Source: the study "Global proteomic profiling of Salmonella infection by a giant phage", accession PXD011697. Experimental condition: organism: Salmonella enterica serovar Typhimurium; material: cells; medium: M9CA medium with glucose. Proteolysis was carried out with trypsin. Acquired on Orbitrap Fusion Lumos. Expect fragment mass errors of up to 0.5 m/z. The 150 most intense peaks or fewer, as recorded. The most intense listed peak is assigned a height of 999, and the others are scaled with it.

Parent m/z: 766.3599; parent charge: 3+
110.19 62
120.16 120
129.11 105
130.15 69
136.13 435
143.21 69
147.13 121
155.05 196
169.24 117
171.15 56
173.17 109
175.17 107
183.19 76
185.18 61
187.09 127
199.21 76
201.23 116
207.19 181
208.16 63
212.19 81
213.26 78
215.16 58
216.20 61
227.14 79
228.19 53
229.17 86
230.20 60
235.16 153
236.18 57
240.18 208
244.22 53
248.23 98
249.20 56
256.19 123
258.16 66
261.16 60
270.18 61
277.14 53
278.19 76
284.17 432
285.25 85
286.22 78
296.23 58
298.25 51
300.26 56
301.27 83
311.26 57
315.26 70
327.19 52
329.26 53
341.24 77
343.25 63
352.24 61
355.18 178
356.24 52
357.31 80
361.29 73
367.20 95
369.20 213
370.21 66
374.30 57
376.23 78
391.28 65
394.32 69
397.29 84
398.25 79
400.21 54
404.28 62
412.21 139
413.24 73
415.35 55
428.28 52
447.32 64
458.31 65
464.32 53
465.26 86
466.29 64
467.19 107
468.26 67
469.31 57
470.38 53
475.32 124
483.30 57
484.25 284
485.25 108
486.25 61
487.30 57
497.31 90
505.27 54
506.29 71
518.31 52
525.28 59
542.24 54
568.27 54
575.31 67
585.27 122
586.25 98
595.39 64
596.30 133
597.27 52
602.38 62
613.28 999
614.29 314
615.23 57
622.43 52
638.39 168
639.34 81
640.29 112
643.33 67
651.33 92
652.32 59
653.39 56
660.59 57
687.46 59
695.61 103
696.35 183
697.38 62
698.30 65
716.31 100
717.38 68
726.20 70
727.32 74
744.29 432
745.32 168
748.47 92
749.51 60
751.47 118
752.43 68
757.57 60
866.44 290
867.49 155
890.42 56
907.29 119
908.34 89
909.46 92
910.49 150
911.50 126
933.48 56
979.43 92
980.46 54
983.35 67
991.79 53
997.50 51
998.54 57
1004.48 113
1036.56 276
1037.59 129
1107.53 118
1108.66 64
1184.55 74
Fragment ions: 147.13 -> y1, 248.23 -> y2, 361.29 -> y3, 475.32 -> y4, 638.39 -> y5, 751.47 -> y6, 866.44 -> y7, 979.43 -> y8, 1036.56 -> y9, 1107.53 -> y10, 696.35 -> y13^2, 240.18 -> b2, 369.20 -> b3, 484.25 -> b4, 613.28 -> b5, 744.29 -> b6, 907.29 -> b7, 1004.48 -> b8, 129.11 -> y1-18, 343.25 -> y3-18, 458.31 -> y4-17, 467.19 -> b4-17, 727.32 -> b6-17, 212.19 -> a2, 341.24 -> a3, 585.27 -> a5, 716.31 -> b13^2 or a6, 136.13 -> immonium Y, 370.21 -> b3 M+1, 485.25 -> b4 M+1, 614.29 -> b5 M+1, 639.34 -> y5 M+1, 745.32 -> b6 M+1, 752.43 -> y6 M+1, 867.49 -> y7 M+1, 980.46 -> y8 M+1, 1037.59 -> y9 M+1, 1108.66 -> y10 M+1
Peptide matches:
1. (+26.02)-VNEDEMYPGEAGIDIYNLTK - good, 90%
Calculated mass: 2296.0569 Da | Error: +0.4 ppm | Measured neutral mass: 2296.058 Da